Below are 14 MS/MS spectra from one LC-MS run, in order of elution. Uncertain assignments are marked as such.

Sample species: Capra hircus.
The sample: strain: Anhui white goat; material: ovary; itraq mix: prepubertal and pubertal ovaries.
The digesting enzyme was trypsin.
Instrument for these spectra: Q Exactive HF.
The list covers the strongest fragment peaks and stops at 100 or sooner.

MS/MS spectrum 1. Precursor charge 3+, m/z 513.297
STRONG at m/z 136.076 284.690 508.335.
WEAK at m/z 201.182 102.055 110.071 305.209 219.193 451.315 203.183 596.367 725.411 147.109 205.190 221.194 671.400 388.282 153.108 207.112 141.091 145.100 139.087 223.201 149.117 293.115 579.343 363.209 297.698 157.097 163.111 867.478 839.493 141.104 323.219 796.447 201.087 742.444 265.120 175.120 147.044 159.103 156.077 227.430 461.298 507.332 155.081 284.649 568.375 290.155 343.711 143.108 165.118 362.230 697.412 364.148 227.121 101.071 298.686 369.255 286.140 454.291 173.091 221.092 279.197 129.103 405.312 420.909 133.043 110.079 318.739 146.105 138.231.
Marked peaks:
451.315,y1
508.335,y2
671.400,y3
742.444,y4
596.367,b2
298.686,b2^2
725.411,b3
363.209,b3^2
796.447,b4
867.478,b5
579.343,b2-17
405.312,a1
568.375,a2
697.412,a3
839.493,a5
364.148,int YEA
102.055,E immonium
136.076,Y immonium
305.209,intact tag
Leading candidate: K(+304.21)YEAAYGK(+304.21) (confidence 75%)

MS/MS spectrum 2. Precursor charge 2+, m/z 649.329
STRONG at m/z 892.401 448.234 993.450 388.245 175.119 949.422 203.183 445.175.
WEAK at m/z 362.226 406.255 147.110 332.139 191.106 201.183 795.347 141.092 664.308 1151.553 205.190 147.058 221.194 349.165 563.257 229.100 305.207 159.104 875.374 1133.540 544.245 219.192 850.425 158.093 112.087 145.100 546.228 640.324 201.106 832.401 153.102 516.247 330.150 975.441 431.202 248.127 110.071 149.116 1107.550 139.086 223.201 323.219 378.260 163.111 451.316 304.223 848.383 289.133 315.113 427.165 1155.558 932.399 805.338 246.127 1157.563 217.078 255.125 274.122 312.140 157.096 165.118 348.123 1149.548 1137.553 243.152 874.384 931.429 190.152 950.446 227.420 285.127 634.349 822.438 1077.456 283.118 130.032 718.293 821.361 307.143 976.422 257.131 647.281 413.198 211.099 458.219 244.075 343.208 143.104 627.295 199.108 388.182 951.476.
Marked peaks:
175.119,y1
349.165,y2
448.234,y3
563.257,y4
664.308,y5
795.347,y6
892.401,y7
406.255,b1
634.349,b3
850.425,b5
158.093,y1-17
332.139,y2-17
431.202,y3-17
546.228,y4-17
647.281,y5-17
874.384,y7-18
875.374,y7-17
378.260,a1
822.438,a5
640.324,parent-18^2
330.150,int PMT
348.123,int MTD
445.175,int PMTD
544.245,int PMTDV
718.293,int PMTDVC(+71.04)
112.087,R-17 immonium
Leading candidate: (+304.21)-TPMTDVC(+71.04)R (confidence 90%)
PTMs: an iTRAQ 8-plex tag on the N-terminus and propionamide on C7; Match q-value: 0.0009

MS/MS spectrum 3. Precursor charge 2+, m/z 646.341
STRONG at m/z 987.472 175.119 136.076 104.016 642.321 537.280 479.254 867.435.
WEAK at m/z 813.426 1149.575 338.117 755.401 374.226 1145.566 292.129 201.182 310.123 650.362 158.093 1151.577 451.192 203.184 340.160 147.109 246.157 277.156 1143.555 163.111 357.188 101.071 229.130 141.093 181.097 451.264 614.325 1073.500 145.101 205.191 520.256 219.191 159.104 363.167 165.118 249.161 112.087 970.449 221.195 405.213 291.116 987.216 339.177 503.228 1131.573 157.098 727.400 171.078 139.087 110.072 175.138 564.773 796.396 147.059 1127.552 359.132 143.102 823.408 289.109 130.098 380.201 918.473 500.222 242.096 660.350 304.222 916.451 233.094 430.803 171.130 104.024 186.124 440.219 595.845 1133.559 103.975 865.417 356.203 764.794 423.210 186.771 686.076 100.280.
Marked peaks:
175.119,y1
246.157,y2
537.280,y4
650.362,y5
813.426,y6
479.254,b1
642.321,b2
755.401,b3
918.473,b4
158.093,y1-17
229.130,y2-17
356.203,y3-18
357.188,y3-17
520.256,y4-17
796.396,y6-17
451.264,a1
614.325,a2
363.167,int YQA
405.213,int IYQ
440.219,int YIY
101.071,Q immonium
112.087,R-17 immonium
136.076,Y immonium
Leading candidate: (+304.21)-C(+71.04)YIYQAR (confidence 90%)
PTMs: an iTRAQ 8-plex tag on the N-terminus and propionamide on C1; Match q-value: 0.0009

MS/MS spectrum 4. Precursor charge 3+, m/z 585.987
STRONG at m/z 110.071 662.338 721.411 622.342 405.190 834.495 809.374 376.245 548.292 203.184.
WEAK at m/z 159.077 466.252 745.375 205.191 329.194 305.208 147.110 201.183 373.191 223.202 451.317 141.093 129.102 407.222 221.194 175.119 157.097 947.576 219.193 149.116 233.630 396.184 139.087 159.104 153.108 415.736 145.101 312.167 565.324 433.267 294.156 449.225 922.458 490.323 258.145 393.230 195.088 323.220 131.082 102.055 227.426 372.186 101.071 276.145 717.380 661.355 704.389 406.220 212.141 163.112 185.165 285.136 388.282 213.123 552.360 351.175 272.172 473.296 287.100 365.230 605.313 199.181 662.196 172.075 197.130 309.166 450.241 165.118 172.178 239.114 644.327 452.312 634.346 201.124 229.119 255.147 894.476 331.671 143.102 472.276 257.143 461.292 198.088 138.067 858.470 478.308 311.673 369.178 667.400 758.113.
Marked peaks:
175.119,y1
272.172,y2
329.194,y3
466.252,y4
233.630,y4^2
565.324,y5
622.342,y6
311.673,y6^2
721.411,y7
834.495,y8
947.576,y9
376.245,b1
433.267,b2
548.292,b3
662.338,b4
809.374,b5
922.458,b6
255.147,y2-17
312.167,y3-17
449.225,y4-17
605.313,y6-17
704.389,y7-17
644.327,b4-18
745.375,b5-64
634.346,a4
129.102,int VG-28
157.097,int VG
195.088,int HG
287.100,int GN(+0.98)N
294.156,int GVH
351.175,int GVHG
110.071,H immonium
Leading candidate: (+304.21)-AGN(+0.98)NM(+15.99)LLVGVHGPR (confidence 98%)
PTMs: an iTRAQ 8-plex tag on the N-terminus, deamidation on N3 and oxidation on M5; Protein match: Filamin A (FLNA, A0A452E7C9); Protein positions: 2585-2598

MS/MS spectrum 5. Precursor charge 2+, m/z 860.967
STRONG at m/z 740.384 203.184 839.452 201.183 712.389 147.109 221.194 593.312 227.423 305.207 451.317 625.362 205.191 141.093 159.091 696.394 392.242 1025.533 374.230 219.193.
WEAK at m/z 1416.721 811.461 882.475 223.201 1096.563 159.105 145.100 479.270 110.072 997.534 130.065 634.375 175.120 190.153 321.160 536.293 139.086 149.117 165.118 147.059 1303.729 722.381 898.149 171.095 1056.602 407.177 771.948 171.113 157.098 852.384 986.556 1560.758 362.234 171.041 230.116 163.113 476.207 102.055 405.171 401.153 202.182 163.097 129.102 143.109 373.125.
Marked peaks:
451.317,y1
625.362,y2
696.394,y3
882.475,y4
392.242,b1
479.270,b2
536.293,b3
593.312,b4
740.384,b5
839.452,b6
1025.533,b7
1096.563,b8
722.381,b5-18
712.389,a5
811.461,a6
997.534,a7
159.091,W immonium
Leading candidate: (+304.21)-SSGGFVWAC(+71.04)K(+304.21) (confidence 90%)
PTMs: an iTRAQ 8-plex tag on the N-terminus, propionamide on C9 and an iTRAQ 8-plex tag on K10; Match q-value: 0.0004; Protein match: Isocitrate dehydrogenase [NADP] (IDH2, A0A452DQC8); Protein positions: 300-309

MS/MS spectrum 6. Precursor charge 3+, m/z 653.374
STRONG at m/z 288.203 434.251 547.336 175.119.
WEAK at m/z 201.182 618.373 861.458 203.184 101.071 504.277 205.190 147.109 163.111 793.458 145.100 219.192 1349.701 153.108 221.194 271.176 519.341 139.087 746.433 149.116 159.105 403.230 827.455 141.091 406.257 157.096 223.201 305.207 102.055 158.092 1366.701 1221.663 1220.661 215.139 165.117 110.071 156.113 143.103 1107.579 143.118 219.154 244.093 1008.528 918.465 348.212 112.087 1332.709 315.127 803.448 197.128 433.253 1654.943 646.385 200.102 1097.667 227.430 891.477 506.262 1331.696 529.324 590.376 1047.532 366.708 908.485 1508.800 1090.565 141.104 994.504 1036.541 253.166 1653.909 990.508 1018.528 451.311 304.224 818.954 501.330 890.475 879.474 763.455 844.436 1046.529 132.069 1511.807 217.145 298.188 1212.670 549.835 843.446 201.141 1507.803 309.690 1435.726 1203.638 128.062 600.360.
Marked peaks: none made
Leading candidate: no reliable match

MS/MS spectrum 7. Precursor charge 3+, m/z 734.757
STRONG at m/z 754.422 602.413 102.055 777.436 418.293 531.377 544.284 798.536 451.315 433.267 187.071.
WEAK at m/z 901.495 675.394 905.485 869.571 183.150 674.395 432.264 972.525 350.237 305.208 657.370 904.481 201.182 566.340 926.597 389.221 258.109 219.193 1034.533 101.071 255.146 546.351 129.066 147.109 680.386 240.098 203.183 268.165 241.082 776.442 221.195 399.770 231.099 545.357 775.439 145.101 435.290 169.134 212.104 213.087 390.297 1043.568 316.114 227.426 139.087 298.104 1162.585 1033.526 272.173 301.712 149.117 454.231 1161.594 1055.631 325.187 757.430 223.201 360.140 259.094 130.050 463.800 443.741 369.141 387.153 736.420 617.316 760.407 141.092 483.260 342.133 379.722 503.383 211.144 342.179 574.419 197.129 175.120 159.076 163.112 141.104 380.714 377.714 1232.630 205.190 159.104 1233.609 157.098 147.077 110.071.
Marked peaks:
451.315,y1
566.340,y2
680.386,y3
777.436,y4
389.221,y4^2
418.293,b1
531.377,b2
602.413,b3
798.536,b5
869.571,b6
926.597,b7
1055.631,b8
760.407,y4-17
390.297,a1
503.383,a2
574.419,a3
240.098,int AGE-18
258.109,int AGE
268.165,int APV
316.114,int GEE
325.187,int IPN
102.055,E immonium
Leading candidate: (+304.21)-LIAPVAGEEGAIPNN(+0.98)K(+304.21) (confidence 98%)
PTMs: an iTRAQ 8-plex tag on the N-terminus, deamidation on N15 and an iTRAQ 8-plex tag on K16; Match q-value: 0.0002

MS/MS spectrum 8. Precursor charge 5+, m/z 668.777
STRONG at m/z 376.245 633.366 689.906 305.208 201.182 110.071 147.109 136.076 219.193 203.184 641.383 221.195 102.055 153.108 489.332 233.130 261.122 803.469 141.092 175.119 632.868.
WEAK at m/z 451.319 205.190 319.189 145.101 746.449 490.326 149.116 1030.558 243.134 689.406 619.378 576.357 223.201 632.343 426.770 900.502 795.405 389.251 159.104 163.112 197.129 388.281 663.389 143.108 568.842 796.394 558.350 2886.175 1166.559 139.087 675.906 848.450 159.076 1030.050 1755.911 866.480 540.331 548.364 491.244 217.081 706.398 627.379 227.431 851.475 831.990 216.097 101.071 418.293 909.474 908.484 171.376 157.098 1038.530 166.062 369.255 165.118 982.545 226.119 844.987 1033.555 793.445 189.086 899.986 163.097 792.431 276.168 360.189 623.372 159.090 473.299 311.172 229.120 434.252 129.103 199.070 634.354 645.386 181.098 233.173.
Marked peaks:
175.119,y1
276.168,y2
389.251,y3
632.343,y5
795.405,y6
908.484,y7
1166.559,y9
899.986,y12^2
1030.050,y14^2
376.245,b1
489.332,b2
576.357,b3
663.389,b4
792.431,b5
641.383,b7^2
689.906,b8^2
558.350,b3-18
645.386,b4-18
632.868,b7-17^2
548.364,a3
360.189,int PYV
706.398,int SEGK(+304.21)
101.071,Q immonium
102.055,E immonium
136.076,Y immonium
1030.558,y14^2 iso1
Leading candidate: (+304.21)-ALSSEGK(+304.21)PYVTK(+304.21)EELYQN(+0.98)LTR (confidence 95%)
PTMs: an iTRAQ 8-plex tag on the N-terminus, an iTRAQ 8-plex tag on K7, an iTRAQ 8-plex tag on K12 and deamidation on N18; Protein match: Spectrin alpha chain, non-erythrocytic 1 (SPTAN1, A0A452EHE9); Protein positions: 2395-2415

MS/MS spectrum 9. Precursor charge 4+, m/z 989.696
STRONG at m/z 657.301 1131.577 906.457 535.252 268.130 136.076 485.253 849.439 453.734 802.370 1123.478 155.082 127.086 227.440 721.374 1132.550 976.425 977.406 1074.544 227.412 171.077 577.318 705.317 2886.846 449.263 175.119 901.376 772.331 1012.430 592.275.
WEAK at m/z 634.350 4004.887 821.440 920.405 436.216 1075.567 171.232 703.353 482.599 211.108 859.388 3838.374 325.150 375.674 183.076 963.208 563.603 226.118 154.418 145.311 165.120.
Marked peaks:
175.119,y1
485.253,y3
657.301,y5
772.331,y6
976.425,y8
1123.478,y9
1012.430,y19^2
449.263,b2
577.318,b3
634.350,b4
721.374,b5
849.439,b6
906.457,b7
1074.544,b9
1131.577,b10
901.376,y7-18
821.440,a6
127.086,int GP-28
155.082,int GP
171.077,int GP(+15.99)
211.108,int PP(+15.99)
226.118,int GPA
268.130,int P(+15.99)GP
325.150,int GPP(+15.99)G
535.252,int P(+15.99)GPP(+15.99)GP
136.076,Y immonium
Leading candidate: (+304.21)-GSQGSQGPAGP(+15.99)P(+15.99)GPP(+15.99)GPPGP(+15.99)PGPSGGGYDFGFDGDFYR (confidence 5%); alternatively (+304.21)-GSQGSQGPAGP(+15.99)P(+15.99)GPPGPP(+15.99)GP(+15.99)PGPSGGGYDFGFDGDFYR (confidence 5%); alternatively (+304.21)-GSQGSQGPAGP(+15.99)P(+15.99)GP(+15.99)PGPPGPP(+15.99)GPSGGGYDFGFDGDFYR (confidence 5%); alternatively (+304.21)-GSQGSQGPAGPP(+15.99)GP(+15.99)P(+15.99)GPPGP(+15.99)PGPSGGGYDFGFDGDFYR (confidence 5%)
The doubt is over which residue is modified.

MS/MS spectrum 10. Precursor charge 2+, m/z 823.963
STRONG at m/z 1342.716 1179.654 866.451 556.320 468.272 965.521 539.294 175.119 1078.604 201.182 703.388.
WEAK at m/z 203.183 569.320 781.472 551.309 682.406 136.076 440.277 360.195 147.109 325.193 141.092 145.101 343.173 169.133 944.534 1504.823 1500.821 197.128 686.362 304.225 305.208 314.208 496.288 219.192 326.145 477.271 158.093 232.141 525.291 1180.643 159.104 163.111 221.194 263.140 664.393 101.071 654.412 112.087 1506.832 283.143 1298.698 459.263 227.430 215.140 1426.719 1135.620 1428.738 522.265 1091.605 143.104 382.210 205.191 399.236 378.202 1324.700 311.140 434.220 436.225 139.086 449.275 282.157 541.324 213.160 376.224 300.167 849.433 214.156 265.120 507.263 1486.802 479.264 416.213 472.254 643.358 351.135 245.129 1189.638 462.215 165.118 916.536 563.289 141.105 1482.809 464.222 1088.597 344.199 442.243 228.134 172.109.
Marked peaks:
175.119,y1
232.141,y2
360.195,y3
459.263,y4
556.320,y5
703.388,y6
866.451,y7
965.521,y8
1078.604,y9
1179.654,y10
468.272,b1
569.320,b2
682.406,b3
781.472,b4
944.534,b5
1091.605,b6
158.093,y1-17
343.173,y3-17
442.243,y4-17
539.294,y5-17
686.362,y6-17
849.433,y7-17
551.309,b2-18
664.393,b3-18
440.277,a1
541.324,a2
654.412,a3
169.133,int PV-28
197.128,int PV
213.160,int IV
215.140,int TI
228.134,int VQ
245.129,int FP
263.140,int VY
283.143,int YF-28
311.140,int YF
314.208,int TIV
344.199,int FPV
376.224,int IVY
382.210,int PVQG
472.254,int FPVQ
477.271,int TIVY
101.071,Q immonium
112.087,R-17 immonium
136.076,Y immonium
Leading candidate: (+304.21)-YTIVYFPVQGR (confidence 99%)
PTMs: an iTRAQ 8-plex tag on the N-terminus; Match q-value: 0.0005

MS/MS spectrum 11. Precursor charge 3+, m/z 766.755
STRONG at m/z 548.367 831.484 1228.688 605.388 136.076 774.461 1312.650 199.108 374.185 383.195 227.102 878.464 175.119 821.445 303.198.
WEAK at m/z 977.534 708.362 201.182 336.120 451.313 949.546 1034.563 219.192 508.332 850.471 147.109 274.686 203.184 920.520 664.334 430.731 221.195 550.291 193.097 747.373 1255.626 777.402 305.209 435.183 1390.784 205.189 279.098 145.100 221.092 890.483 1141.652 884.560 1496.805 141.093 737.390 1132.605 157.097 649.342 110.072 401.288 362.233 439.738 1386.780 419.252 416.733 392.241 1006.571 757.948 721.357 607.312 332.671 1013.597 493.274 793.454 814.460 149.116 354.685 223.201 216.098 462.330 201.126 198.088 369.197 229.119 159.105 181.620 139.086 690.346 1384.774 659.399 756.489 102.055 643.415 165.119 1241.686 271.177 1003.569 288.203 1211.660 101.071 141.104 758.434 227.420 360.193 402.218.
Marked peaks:
451.313,y1
548.367,y2
274.686,y2^2
774.461,y4
362.233,b1
550.291,b2
664.334,b3
878.464,b5
977.534,b6
1034.563,b7
1312.650,b9
659.399,y3-18
758.434,y11-18^2
747.373,b4-18
850.471,a5
435.183,int VGYD
102.055,E immonium
136.076,Y immonium
305.209,intact tag
Leading candidate: (+304.21)-GM(+57.02)NTLVGYDLVPEPK(+304.21) (confidence 65%)

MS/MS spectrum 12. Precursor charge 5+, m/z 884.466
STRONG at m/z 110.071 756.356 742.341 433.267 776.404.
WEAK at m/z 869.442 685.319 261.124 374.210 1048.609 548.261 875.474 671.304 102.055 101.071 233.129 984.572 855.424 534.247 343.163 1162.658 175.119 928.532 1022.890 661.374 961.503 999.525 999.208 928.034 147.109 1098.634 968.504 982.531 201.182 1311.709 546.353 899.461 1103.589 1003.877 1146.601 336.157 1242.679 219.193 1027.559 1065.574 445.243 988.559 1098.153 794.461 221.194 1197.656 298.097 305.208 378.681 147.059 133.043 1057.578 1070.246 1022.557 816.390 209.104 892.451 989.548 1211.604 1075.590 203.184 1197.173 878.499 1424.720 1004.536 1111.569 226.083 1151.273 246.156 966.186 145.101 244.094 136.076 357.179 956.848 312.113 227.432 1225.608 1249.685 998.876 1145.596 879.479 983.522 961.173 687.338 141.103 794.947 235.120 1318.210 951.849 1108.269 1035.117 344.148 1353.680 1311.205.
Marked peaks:
175.119,y1
246.156,y2
374.210,y3
548.261,y4
685.319,y5
343.163,y5^2
756.356,y6
378.681,y6^2
869.442,y7
982.531,y8
1111.569,y9
1225.608,y10
1353.680,y11
1424.720,y12
899.461,y15^2
855.424,y21^3
433.267,b1
546.353,b2
661.374,b3
776.404,b4
875.474,b5
988.559,b6
1075.590,b7
794.461,b12^2
878.499,b14^2
928.034,b15^2
984.572,b16^2
1048.609,b17^2
1098.153,b18^2
1162.658,b19^2
1242.679,b20^2
1311.205,b21^2
961.173,b23^3
998.876,b24^3
1022.557,b25^3
1057.578,b7-18
209.104,int AH
226.083,int NE-18
233.129,int PY-28
235.120,int HP
244.094,int NE
261.124,int PY
298.097,int C(+57.02)H
312.113,int HC(+71.04)
357.179,int QVE
445.243,int PYLA
101.071,Q immonium
102.055,E immonium
110.071,H immonium
133.043,C(cam) immonium
136.076,Y immonium
928.532,b15^2 iso1
961.503,b23^3 iso1
999.208,b24^3 iso1
1022.890,b25^3 iso1
1311.709,b21^2 iso1
Leading candidate: (+304.21)-QIDDVLSVASVRPAVLQVEC(+57.02)HPYLAQNELIAHC(+71.04)QAR (confidence 75%)

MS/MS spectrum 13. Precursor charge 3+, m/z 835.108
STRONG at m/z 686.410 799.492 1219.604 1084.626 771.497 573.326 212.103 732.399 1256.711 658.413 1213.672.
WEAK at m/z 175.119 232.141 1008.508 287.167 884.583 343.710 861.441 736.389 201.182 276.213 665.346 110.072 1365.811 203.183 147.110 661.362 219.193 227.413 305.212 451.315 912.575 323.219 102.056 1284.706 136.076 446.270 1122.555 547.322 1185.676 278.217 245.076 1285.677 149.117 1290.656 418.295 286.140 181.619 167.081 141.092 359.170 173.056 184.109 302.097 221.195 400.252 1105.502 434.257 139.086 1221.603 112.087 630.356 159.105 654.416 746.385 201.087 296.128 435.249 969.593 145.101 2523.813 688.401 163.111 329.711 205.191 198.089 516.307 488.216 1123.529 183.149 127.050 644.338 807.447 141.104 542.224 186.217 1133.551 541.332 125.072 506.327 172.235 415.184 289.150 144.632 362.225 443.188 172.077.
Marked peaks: none made
Leading candidate: no peptide assigned

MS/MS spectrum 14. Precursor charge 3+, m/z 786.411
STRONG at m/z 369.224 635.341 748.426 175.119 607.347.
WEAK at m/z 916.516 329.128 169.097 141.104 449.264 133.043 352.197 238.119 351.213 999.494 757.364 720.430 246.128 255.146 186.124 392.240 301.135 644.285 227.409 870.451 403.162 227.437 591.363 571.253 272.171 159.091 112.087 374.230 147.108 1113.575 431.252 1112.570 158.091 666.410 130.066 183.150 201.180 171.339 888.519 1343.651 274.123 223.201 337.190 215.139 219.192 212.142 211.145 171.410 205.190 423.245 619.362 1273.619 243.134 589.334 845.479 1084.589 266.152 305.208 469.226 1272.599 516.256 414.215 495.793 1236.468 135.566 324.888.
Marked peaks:
175.119,y1
272.171,y2
369.224,y3
644.285,y5
757.364,y6
870.451,y7
999.494,y8
1112.570,y9
1272.599,y10
1343.651,y11
392.240,b1
449.264,b2
635.341,b3
748.426,b4
845.479,b5
916.516,b6
1084.589,b8
158.091,y1-17
255.146,y2-17
351.213,y3-18
352.197,y3-17
431.252,b2-18
607.347,a3
720.430,a4
888.519,a6
141.104,int PA-28
169.097,int PA
183.150,int IP-28
211.145,int IP
215.139,int IE-28
243.134,int IE
246.128,int C(+57.02)I-28
274.123,int C(+57.02)I
329.128,int PAC(+57.02)
403.162,int C(+57.02)IE
571.253,int PAC(+57.02)IE
112.087,R-17 immonium
133.043,C(cam) immonium
159.091,W immonium
1113.575,y9 iso1
Leading candidate: (+304.21)-SGWIPAPAC(+57.02)IEIIC(+57.02)DPPR isolated at M+1 (confidence 99%)
PTMs: an iTRAQ 8-plex tag on the N-terminus, carbamidomethylation on C9 and carbamidomethylation on C14; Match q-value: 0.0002; Protein match: Complement factor H (CFH, A0A452FF76); Protein positions: 254-271